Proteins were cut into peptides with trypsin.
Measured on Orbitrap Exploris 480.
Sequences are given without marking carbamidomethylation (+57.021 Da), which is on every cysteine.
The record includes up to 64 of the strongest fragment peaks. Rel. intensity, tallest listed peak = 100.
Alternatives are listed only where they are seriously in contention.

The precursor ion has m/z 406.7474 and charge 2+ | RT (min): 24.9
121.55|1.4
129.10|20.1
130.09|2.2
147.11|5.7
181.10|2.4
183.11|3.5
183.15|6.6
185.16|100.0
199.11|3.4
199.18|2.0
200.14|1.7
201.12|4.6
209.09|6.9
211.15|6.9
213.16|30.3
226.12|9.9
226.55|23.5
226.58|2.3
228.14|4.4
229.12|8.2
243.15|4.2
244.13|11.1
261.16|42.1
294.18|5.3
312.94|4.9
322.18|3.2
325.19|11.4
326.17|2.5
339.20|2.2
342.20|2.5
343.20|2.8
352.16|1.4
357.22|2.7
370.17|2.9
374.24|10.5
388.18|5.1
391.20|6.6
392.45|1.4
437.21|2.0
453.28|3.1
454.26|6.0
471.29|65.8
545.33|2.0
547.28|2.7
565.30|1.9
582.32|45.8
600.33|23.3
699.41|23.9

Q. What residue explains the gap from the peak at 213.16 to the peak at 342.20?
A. The spacing of 129.04 matches glutamate (E), whose residue mass is 129.04.

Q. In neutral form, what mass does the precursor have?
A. That works out to 811.480 Da: (m/z − 1.00728) × 2.

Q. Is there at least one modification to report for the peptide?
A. Nope.

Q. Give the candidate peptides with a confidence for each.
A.
* IVEPLNK, confident, 99%

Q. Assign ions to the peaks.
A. 147.11 [y1], 261.16 [y2], 374.24 [y3], 471.29 [y4], 600.33 [y5], 699.41 [y6], 213.16 [b2], 342.20 [b3], 129.10 [y1-H2O], 130.09 [y1-NH3], 243.15 [y2-H2O], 244.13 [y2-NH3], 357.22 [y3-NH3], 453.28 [y4-H2O], 454.26 [y4-NH3], 582.32 [y5-H2O], 185.16 [a2], 183.15 [int PL-CO], 200.14 [int LN-CO], 201.12 [int VE-CO], 211.15 [int PL], 228.14 [int LN], 229.12 [int VE], 325.19 [int PLN], 326.17 [int VEP]